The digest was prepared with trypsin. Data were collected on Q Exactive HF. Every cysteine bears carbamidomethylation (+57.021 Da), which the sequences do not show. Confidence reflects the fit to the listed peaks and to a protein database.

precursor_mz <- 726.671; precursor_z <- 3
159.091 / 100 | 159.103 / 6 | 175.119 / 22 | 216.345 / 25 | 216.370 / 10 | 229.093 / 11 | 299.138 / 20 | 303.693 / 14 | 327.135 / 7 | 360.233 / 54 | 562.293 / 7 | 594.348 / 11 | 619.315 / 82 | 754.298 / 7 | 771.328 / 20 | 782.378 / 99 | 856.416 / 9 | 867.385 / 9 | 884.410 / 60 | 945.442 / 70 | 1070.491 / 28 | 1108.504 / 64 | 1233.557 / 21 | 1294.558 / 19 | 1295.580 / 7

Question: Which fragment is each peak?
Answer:
- y1, 175.119
- y3, 360.233
- y5, 562.293
- y6, 619.315
- y7, 782.378
- y8, 945.442
- y9, 1108.504
- b6, 771.328
- b7, 884.410
- b8, 1070.491
- b9, 1233.557
- b6-NH3, 754.298
- b7-NH3, 867.385
- a7, 856.416
- YY-CO internal, 299.138
- YY internal, 327.135
- imm. W, 159.091

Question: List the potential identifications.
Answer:
- KYDYSNIWYYYGSDGKR (confidence 0.99)

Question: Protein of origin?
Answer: Glucan-binding protein A (gbpA, A0A060N4E7), residues 498 to 514 (not unique: other genes encoding it, 2).